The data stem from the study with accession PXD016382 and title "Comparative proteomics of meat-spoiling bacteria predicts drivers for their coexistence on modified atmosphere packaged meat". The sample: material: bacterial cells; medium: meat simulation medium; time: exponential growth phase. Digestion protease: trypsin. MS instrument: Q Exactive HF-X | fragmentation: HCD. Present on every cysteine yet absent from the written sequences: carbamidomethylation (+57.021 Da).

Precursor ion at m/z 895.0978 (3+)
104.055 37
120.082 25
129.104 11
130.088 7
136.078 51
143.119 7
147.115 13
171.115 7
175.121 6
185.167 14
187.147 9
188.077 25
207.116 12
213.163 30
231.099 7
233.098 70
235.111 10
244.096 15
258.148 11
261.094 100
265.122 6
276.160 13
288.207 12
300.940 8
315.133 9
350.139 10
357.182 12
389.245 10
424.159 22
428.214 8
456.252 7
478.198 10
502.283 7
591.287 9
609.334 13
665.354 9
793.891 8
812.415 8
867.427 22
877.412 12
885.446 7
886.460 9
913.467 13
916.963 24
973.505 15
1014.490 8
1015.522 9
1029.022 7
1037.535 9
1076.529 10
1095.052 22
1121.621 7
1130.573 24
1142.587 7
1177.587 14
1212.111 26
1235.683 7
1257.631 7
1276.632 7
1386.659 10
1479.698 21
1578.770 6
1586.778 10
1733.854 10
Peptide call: MEYADQIVFTVEDKEFEGYIEK
Certainty: 99%
Not ruled out: none found
Molecular formula: C122H179N25O41S
Calculated monoisotopic mass: 2682.2411 Da
Precursor error: +11.3 ppm
Intensity explained: 71%
Observed mass: 2682.272 Da
Identified fragments:
immonium M 104.055
immonium F 120.082
y1-H2O 129.104
y1-NH3 130.088
immonium Y 136.078
y1 147.115
internal-YA-CO 207.116
a2 233.098
internal-YA 235.111
internal-DQ 244.096
y2-H2O 258.148
b2 261.094
y2 276.160
internal-ADQ 315.133
internal-YAD 350.139
internal-DQI 357.182
y3 389.245
b3 424.159
internal-DQIV 456.252
internal-YADQ 478.198
y5 609.334
y13 2+ 793.891
y14 2+ 867.427
y7 885.446
y15 2+ 916.963
y16 2+ 973.505
y8 1014.490
y17-NH3 2+ 1029.022
y17 2+ 1037.535
y18 2+ 1095.052
y19 2+ 1130.573
y9 1142.587
y20 2+ 1212.111
y21 2+ 1276.632
y11 1386.659
y13 1586.778
y14 1733.854
Another precursor seems to contribute: VLVGGGMTYTFYAAQGR, 2+, precursor 895.96. Ions: y1 175.121, b2 213.163, y5 502.283, y7 812.415, y8 913.467, y9 1076.529